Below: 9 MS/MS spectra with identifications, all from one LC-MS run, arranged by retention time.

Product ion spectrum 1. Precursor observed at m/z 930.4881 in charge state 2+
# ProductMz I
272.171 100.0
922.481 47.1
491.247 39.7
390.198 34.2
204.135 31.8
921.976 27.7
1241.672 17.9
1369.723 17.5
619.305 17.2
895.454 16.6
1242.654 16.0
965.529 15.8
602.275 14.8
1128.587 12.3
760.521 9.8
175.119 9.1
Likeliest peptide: RPGQGKNNIYIQTGEGK
Certainty: probable
Calculated monoisotopic mass: 1858.9650 Da
Peak assignments: 204.14 -> y_2+ | 390.20 -> y_4+ | 491.25 -> y_5+ | 602.28 -> y_6-NH3+ | 619.31 -> y_6+ | 895.45 -> y_8+ | 921.98 -> precursor-NH3++ | 922.48 -> precursor-NH3++ 13C | 965.53 -> b_9+ | 1128.59 -> b_10+ | 1241.67 -> b_11+ | 1369.72 -> b_12+

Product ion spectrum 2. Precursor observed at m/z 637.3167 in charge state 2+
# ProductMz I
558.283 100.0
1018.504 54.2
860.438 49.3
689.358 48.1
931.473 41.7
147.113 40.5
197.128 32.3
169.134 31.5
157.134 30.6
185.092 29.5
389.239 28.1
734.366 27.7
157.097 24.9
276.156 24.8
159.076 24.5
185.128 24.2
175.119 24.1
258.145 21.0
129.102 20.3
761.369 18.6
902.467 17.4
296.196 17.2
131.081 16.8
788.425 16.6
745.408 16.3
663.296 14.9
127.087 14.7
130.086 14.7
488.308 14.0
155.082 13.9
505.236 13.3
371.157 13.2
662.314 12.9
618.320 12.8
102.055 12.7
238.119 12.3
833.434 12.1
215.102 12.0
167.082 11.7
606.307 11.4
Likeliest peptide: TGPSADQEVLEK
Certainty: confident
Calculated monoisotopic mass: 1272.6198 Da
Peak assignments: 102.06 -> Imm-E | 127.09 -> internal GP-CO | 129.10 -> y_1-H2O+ | 130.09 -> y_1-NH3+ | 131.08 -> a_2+ | 147.11 -> y_1+ | 155.08 -> internal GP | 157.10 -> internal PS-CO | 159.08 -> b_2+ | 167.08 -> internal PS-H2O | 185.09 -> internal PS | 238.12 -> b_3-H2O+ | 258.15 -> y_2-H2O+ | 276.16 -> y_2+ | 371.16 -> internal PSAD | 389.24 -> y_3+ | 488.31 -> y_4+ | 558.28 -> y_10++ | 745.41 -> y_6+ | 860.44 -> y_7+ | 931.47 -> y_8+ | 1018.50 -> y_9+
Likely also present: VDSANVALSQDR/2 at m/z 637.82, with 175.12 -> y_1+ | 215.10 -> b_2+ | 505.24 -> y_4+ | 618.32 -> y_5+ | 689.36 -> y_6+ | 788.43 -> y_7+ | 902.47 -> y_8+

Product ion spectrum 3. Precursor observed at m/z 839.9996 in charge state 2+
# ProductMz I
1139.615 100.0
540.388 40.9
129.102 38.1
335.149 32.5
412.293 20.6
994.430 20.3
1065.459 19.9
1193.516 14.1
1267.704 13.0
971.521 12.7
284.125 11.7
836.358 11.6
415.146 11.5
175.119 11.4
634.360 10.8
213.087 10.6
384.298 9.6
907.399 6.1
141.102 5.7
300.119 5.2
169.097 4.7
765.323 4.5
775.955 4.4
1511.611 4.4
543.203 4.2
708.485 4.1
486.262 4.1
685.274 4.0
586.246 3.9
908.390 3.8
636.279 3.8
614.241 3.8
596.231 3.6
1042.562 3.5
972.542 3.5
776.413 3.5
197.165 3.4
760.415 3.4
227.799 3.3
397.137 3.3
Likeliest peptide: KLGLKPAPASSQVVQR
Certainty: probable
Calculated monoisotopic mass: 1677.9890 Da
Peak assignments: 141.10 -> internal PA-CO | 169.10 -> internal PA | 175.12 -> y_1+ | 384.30 -> a_4+ | 412.29 -> b_4+ | 486.26 -> y_9++ | 540.39 -> b_5+ | 634.36 -> y_12++ | 708.49 -> b_7+ | 775.96 -> y_15++ | 971.52 -> y_9+ | 1042.56 -> y_10+ | 1139.62 -> y_11+ | 1267.70 -> y_12+

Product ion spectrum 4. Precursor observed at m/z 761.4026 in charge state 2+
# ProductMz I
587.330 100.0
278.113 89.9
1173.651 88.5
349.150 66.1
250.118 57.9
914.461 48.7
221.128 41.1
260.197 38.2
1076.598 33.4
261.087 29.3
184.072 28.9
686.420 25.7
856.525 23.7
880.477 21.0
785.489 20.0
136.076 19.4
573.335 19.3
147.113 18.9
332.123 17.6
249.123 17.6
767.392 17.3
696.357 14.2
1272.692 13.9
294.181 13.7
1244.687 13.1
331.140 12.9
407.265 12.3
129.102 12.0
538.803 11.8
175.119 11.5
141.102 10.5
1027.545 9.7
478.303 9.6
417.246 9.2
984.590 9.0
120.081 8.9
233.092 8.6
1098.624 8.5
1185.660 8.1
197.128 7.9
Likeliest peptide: NYAPPVLAGTYDIK
Certainty: confident
Calculated monoisotopic mass: 1520.7875 Da
Peak assignments: 129.10 -> y_1-H2O+ | 136.08 -> Imm-Y | 147.11 -> y_1+ | 197.13 -> internal PV | 250.12 -> a_2+ | 260.20 -> y_2+ | 261.09 -> b_2-NH3+ | 278.11 -> b_2+ | 294.18 -> internal PPV | 331.14 -> b_3-H2O+ | 332.12 -> b_3-NH3+ | 349.15 -> b_3+ | 407.27 -> internal PPVL | 478.30 -> internal PPVLA | 538.80 -> y_10++ | 587.33 -> y_11++ | 696.36 -> y_6+ | 767.39 -> y_7+ | 880.48 -> y_8+ | 1076.60 -> y_10+ | 1173.65 -> y_11+ | 1244.69 -> y_12+

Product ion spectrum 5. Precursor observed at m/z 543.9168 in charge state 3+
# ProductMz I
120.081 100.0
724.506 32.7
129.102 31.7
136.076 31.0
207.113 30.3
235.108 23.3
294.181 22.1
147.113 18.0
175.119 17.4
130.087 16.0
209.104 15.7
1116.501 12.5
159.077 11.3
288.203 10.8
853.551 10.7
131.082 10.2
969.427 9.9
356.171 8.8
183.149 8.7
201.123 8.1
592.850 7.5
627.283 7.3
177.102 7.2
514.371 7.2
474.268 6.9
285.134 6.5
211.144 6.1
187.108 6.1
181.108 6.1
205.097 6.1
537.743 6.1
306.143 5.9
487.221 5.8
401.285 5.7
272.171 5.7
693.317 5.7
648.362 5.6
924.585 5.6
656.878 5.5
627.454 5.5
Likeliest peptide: TGFAHFFEHMMFK
Certainty: confident
Calculated monoisotopic mass: 1628.7268 Da
Peak assignments: 120.08 -> Imm-F | 129.10 -> y_1-H2O+ | 130.09 -> y_1-NH3+ | 131.08 -> a_2+ | 147.11 -> y_1+ | 159.08 -> b_2+ | 177.10 -> internal GF-CO | 181.11 -> internal AH-CO | 205.10 -> internal GF | 209.10 -> internal AH | 285.13 -> internal HF | 294.18 -> y_2+ | 306.14 -> b_3+ | 356.17 -> internal FAH | 537.74 -> b_9++ | 627.28 -> y_9++ | 693.32 -> y_5+ | 969.43 -> y_7+ | 1116.50 -> y_8+
Likely also present: YAEPLLLLR/2 at m/z 544.33, with 175.12 -> y_1+ | 235.11 -> b_2+ | 288.20 -> y_2+ | 401.29 -> y_3+ | 514.37 -> y_4+ | 627.45 -> y_5+ | 724.51 -> y_6+ | 853.55 -> y_7+ | 924.59 -> y_8+

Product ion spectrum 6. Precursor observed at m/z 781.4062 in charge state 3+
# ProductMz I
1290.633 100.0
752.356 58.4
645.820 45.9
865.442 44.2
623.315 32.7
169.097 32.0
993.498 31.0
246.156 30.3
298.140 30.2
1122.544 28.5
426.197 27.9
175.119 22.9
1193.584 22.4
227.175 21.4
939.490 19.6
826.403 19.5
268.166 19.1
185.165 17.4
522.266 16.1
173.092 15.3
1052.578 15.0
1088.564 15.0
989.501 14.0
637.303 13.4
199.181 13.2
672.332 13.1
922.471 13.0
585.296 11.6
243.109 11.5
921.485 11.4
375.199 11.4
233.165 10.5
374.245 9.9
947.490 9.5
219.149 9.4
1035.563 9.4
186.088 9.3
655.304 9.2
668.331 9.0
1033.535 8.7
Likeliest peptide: TAVNQASPGLLPAEQLETFEAR
Certainty: confident
Calculated monoisotopic mass: 2341.1914 Da
Peak assignments: 169.10 -> internal PA | 173.09 -> b_2+ | 175.12 -> y_1+ | 199.18 -> internal LL-CO | 227.18 -> internal LL | 243.11 -> internal NQ | 246.16 -> y_2+ | 268.17 -> internal PGL | 298.14 -> internal PAE | 375.20 -> y_3+ | 426.20 -> internal PAEQ | 522.27 -> y_4+ | 585.30 -> b_6+ | 623.32 -> y_5+ | 637.30 -> y_11-NH3++ | 645.82 -> y_11++ | 655.30 -> b_7-NH3+ | 672.33 -> b_7+ | 752.36 -> y_6+ | 826.40 -> b_9+ | 865.44 -> y_7+ | 921.49 -> b_10-H2O+ | 922.47 -> b_10-NH3+ | 939.49 -> b_10+ | 993.50 -> y_8+ | 1052.58 -> b_11+ | 1122.54 -> y_9+ | 1193.58 -> y_10+ | 1290.63 -> y_11+

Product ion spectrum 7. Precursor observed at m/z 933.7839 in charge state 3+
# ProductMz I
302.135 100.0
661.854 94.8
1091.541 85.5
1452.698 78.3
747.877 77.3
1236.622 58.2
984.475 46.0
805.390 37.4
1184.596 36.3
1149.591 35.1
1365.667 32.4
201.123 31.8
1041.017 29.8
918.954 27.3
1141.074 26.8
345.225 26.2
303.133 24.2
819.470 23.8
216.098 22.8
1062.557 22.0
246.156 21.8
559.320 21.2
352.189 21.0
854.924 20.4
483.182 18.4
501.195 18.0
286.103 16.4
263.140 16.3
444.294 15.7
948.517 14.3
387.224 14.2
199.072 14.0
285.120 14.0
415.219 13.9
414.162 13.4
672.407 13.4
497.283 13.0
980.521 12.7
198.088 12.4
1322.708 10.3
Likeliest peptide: ESSQSVTLMQVDGDWRPYIFSTPR
Certainty: probable
Calculated monoisotopic mass: 2798.3334 Da
Peak assignments: 198.09 -> internal SQ-H2O | 199.07 -> b_2-H2O+ | 201.12 -> internal VT | 216.10 -> internal SQ | 286.10 -> b_3-H2O+ | 352.19 -> y_6-NH3++ | 414.16 -> b_4-H2O+ | 501.20 -> b_5-H2O+ | 661.85 -> y_10++ | 747.88 -> y_12++ | 805.39 -> y_13++ | 854.92 -> y_14++ | 918.95 -> y_15++ | 980.52 -> y_8+ | 984.48 -> y_16++ | 1041.02 -> y_17++ | 1091.54 -> y_18++ | 1141.07 -> y_19++ | 1184.60 -> y_20++ | 1322.71 -> y_10+
Likely also present: SVDISESSNEFLDVVAR/2 at m/z 933.96, with 246.16 -> y_2+ | 302.14 -> b_3+ | 345.23 -> y_3+ | 415.22 -> b_4+ | 444.29 -> y_4+ | 559.32 -> y_5+ | 672.41 -> y_6+ | 819.47 -> y_7+ | 948.52 -> y_8+ | 1062.56 -> y_9+ | 1149.59 -> y_10+ | 1236.62 -> y_11+ | 1365.67 -> y_12+ | 1452.70 -> y_13+

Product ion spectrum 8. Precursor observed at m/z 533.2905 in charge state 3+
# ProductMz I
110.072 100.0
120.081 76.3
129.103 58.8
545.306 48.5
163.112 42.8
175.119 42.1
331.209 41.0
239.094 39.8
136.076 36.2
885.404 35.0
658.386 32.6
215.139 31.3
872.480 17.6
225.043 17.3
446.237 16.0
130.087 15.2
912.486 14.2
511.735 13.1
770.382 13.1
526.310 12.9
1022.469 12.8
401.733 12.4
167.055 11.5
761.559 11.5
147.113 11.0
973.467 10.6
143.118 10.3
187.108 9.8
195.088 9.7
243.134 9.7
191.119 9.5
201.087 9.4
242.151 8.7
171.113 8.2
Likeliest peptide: ENAGLAAVDVLVDGVR
Certainty: probable
Calculated monoisotopic mass: 1596.8471 Da
Peak assignments: 175.12 -> y_1+ | 242.15 -> internal AGL | 331.21 -> y_3+ | 446.24 -> y_4+ | 545.31 -> y_5+ | 658.39 -> y_6+ | 872.48 -> y_8+

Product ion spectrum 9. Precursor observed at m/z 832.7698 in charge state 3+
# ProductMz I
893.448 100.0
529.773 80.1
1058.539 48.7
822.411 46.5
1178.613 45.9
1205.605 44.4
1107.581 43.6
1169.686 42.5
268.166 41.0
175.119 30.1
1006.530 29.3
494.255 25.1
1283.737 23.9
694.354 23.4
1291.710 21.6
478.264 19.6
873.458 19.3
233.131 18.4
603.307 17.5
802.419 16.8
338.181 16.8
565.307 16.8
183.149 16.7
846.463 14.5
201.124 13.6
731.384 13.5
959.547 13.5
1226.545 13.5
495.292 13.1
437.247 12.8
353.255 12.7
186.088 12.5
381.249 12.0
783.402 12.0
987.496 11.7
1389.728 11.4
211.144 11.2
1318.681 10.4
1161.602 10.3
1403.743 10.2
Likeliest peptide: RQIGFEAANAFLATLAQEQVYR
Certainty: confident
Calculated monoisotopic mass: 2495.2921 Da
Peak assignments: 175.12 -> y_1+ | 186.09 -> internal AN | 338.18 -> y_2+ | 437.25 -> y_3+ | 494.26 -> b_9++ | 529.77 -> b_10++ | 565.31 -> y_4+ | 603.31 -> b_11++ | 694.35 -> y_5+ | 731.38 -> b_6+ | 802.42 -> b_7+ | 822.41 -> y_6+ | 873.46 -> b_8+ | 893.45 -> y_7+ | 987.50 -> b_9+ | 1006.53 -> y_8+ | 1058.54 -> b_10+ | 1107.58 -> y_9+ | 1161.60 -> b_21++ | 1178.61 -> y_10+ | 1205.61 -> b_11+ | 1291.71 -> y_11+ | 1318.68 -> b_12+ | 1389.73 -> b_13+

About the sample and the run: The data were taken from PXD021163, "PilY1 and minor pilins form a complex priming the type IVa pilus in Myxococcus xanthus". Sample organism: Myxococcus xanthus DK 1622. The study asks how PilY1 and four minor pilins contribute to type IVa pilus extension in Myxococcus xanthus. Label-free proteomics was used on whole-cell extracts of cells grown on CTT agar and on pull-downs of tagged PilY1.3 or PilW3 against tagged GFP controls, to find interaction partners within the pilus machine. Recorded for this sample: strain: DK1622 derivative. Enzyme used for proteolysis: trypsin. The mass spectrometer was Q Exactive.